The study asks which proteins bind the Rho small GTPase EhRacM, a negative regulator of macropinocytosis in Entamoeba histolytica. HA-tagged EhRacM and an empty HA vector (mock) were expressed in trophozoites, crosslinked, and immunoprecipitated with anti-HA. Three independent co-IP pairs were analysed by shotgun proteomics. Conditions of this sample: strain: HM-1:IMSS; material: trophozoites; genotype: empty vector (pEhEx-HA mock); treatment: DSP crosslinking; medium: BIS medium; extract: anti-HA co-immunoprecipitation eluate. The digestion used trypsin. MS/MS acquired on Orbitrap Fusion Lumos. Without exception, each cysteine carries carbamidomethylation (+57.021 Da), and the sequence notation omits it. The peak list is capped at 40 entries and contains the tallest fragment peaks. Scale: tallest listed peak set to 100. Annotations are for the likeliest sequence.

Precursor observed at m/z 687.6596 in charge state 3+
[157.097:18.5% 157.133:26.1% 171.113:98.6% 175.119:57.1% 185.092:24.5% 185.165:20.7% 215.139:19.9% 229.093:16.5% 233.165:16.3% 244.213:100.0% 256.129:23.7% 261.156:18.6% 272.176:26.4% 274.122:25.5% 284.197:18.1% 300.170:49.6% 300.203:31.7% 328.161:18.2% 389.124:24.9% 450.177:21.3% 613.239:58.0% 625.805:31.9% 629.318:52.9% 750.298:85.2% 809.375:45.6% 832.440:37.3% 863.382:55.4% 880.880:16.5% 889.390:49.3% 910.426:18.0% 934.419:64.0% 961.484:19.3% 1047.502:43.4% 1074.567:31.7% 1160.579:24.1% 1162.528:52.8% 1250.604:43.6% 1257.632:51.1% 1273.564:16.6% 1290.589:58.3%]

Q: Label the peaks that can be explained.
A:
* 175.119 = y1
* 450.177 = y3
* 613.239 = y4
* 750.298 = y5
* 863.382 = y6
* 934.419 = y7
* 1047.502 = y8
* 1162.528 = y9
* 1290.589 = y10
* 809.375 = y14(2+)
* 889.390 = y15(2+)
* 171.113 = b2
* 284.197 = b3
* 1273.564 = y10-17
* 880.880 = y15-17(2+)
* 229.093 = int(GGN)
* 274.122 = int(IC)
* 328.161 = int(GGNV)
* 389.124 = int(CGGN)

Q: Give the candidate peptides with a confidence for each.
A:
* AVICGGNVQDLALHYCDR (confidence 0.99)

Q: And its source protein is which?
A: CCT-theta (EHI_140600, C4M3N2), residues 279 to 296 (other genes whose proteins hold it: 1).